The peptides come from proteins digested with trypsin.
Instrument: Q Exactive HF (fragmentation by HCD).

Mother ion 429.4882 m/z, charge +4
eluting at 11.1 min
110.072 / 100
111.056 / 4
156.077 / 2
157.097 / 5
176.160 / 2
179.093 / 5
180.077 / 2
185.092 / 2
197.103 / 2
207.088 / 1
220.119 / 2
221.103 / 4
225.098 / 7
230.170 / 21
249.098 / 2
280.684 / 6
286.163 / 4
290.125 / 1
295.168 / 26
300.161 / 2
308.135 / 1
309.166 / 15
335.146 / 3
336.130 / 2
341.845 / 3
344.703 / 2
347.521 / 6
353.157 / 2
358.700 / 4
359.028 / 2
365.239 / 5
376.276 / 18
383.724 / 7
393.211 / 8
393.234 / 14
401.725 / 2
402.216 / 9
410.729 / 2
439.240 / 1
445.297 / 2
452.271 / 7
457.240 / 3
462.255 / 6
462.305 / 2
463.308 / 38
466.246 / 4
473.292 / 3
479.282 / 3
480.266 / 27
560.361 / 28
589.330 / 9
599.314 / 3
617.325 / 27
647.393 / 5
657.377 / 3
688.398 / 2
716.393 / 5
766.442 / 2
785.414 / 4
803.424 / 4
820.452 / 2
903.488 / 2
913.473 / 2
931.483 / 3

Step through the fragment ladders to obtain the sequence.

The precursor at m/z 429.4882, charge 4+, has a neutral mass of 1713.924 Da.

The y series is read from the C-terminus and starts from water plus a proton (19.018):
y1 376.276: +357.258 = K(+229.16)
y2 463.308: +87.032 = S
y3 560.361: +97.053 = P
y4 647.393: +87.032 = S
Delta mass, final y ion to intact peptide (MH+): 1067.54 = a stretch that the mass alone does not identify

From the N-terminus, the b series, with one proton (1.007) as its origin:
b1 393.234: +392.227 = Y with the terminal +229.16
b2 480.266: +87.032 = S
b3 617.325: +137.059 = H
b4 716.393: +99.068 = V
b5 803.424: +87.031 = S
b6 931.483: +128.059 = Q

Between the cleavages of b 931.483 and y 647.393, by the precursor mass: 137.06 = H

Peptide matched to the spectrum: [TMT6plex]-YSHVSQHSPSK[TMT6plex], computed mass 1713.920 Da.

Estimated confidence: high
Peak annotations: 110.072 [imm(H)]; 157.097 [internal SP-CO]; 185.092 [internal SP]; 197.103 [internal SH-CO]; 207.088 [internal SH-H2O]; 225.098 [internal SH]; 230.170 [intact tag]; 280.684 [y3 2+]; 300.161 [b3-H2O 2+]; 309.166 [b3 2+]; 335.146 [internal SQH-H2O]; 353.157 [internal SQH]; 358.700 [b4 2+]; 365.239 [a1]; 376.276 [y1]; 383.724 [y5-H2O 2+]; 393.211 [b5-H2O 2+]; 393.234 [b1]; 402.216 [b5 2+]; 445.297 [y2-H2O]; 452.271 [a2]; 457.240 [b6-H2O 2+]; 462.255 [b2-H2O]; 463.308 [y2]; 466.246 [b6 2+]; 480.266 [b2]; 560.361 [y3]; 589.330 [a3]; 599.314 [b3-H2O]; 617.325 [b3]; 647.393 [y4]; 688.398 [a4]; 716.393 [b4]; 766.442 [y5-H2O]; 785.414 [b5-H2O]; 803.424 [b5]; 903.488 [a6]; 913.473 [b6-H2O]; 931.483 [b6]